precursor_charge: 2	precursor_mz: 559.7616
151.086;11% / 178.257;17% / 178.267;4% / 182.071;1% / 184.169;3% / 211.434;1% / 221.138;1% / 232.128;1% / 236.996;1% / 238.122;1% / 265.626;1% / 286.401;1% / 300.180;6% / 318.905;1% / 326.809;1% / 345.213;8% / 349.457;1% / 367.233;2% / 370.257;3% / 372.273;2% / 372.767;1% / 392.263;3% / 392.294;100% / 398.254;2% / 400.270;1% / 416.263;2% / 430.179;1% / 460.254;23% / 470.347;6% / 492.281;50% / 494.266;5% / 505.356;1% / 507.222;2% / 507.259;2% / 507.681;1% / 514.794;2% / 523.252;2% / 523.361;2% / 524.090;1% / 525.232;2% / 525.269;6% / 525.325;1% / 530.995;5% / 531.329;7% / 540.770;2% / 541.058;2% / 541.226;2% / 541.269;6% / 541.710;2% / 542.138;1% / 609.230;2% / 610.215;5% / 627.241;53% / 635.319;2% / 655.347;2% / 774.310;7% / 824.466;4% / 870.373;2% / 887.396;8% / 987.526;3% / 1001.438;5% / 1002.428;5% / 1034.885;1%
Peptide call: DSFNYFINV, probability 99%
Matched intensity: 35% | Backbone bonds with an ion: 5 of 8 | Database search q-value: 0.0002 | Measured neutral mass: 1117.509 Da | Order taken from the database: D1-N4
Explained peaks:
b5 627.24
y4 492.28
y3 345.21
b7 887.40
b6 774.31
b8 1001.44
b5-NH3 610.22
y5 655.35
b5-H2O 609.23
b7-NH3 870.37
y2 232.13

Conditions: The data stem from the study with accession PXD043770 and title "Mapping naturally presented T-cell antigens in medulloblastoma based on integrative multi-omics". Sample species: Homo sapiens. Was there a digestion step? No, the peptides were measured without protease treatment. Fragmentation by CID; spectra measured on Orbitrap Fusion Lumos.